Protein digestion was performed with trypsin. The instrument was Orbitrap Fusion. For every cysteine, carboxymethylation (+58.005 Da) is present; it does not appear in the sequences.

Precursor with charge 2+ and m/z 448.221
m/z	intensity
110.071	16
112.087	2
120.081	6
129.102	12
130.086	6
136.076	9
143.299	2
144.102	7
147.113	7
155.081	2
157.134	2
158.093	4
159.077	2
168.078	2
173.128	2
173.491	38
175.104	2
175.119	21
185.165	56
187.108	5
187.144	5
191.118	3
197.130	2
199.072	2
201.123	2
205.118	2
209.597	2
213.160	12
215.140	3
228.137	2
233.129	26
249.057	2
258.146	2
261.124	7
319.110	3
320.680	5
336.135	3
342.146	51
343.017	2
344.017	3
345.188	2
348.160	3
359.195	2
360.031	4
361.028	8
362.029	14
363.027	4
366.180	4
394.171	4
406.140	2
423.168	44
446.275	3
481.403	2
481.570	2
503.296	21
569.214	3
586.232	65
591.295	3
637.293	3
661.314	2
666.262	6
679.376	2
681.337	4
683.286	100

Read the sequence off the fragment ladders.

With m/z 448.221 and charge 2+, the precursor has a neutral mass of 894.427 Da.

The y ladder begins at 19.018 (water plus a proton) and is read from the C-terminus:
y1 175.119: +156.101 = R
y2 336.135: +161.016 = C(+58.01)
y3 423.168: +87.033 = S
y4 586.232: +163.064 = Y
y5 683.286: +97.054 = P
Delta mass, final y ion to intact peptide (MH+): 212.15 = maybe L/I + V; order not shown

These steps get as far as [212.15]PYSCR, leaving the gaps open.

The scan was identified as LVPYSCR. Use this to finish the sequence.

212.15 Da is LV, whose residues add up to 212.152.
Its calculated mass is 894.427 Da, and the precursor gives 894.427.

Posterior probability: 99%
Ions assigned: 175.119 y1; 336.135 y2; 423.168 y3; 586.232 y4; 683.286 y5; 342.146 y5 2+; 213.160 b2; 158.093 y1-NH3; 319.110 y2-NH3; 406.140 y3-NH3; 666.262 y5-NH3; 185.165 a2; 197.130 int VP; 233.129 int PY-CO; 249.057 int SC; 261.124 int PY; 348.160 int PYS; 112.087 imm(R-NH3); 136.076 imm(Y)